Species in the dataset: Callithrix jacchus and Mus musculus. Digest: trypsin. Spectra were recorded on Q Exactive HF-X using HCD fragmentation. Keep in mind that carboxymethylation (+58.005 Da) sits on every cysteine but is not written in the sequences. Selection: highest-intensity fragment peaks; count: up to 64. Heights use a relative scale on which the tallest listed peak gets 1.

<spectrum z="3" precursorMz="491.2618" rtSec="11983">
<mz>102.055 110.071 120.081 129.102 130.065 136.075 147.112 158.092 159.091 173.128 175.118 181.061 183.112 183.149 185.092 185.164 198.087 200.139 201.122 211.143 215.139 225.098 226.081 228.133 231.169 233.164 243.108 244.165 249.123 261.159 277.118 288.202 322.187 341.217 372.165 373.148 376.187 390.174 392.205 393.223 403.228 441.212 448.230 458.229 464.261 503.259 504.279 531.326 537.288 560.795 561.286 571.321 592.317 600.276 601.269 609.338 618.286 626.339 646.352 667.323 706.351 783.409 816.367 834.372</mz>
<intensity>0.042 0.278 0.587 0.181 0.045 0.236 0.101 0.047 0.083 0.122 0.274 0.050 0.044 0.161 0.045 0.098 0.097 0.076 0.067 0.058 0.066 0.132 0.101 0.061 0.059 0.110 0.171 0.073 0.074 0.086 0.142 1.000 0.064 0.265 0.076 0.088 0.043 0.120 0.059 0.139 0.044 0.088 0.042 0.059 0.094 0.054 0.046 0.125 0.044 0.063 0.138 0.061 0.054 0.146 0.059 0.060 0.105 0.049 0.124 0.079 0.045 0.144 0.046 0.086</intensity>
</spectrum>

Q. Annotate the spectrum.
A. y(1) +R 175.118, y(2) +F 322.187, y(3) +A 393.223, y(4) +A 464.261, y(5) +Q 592.317, b(4) 504.279, y(1)-NH3 158.092, int LFD 376.187, immonium F 120.081, immonium Y 136.075

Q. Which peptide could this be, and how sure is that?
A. KLFDYVNQAAFR
Match probability: 0.99
Also possible: none close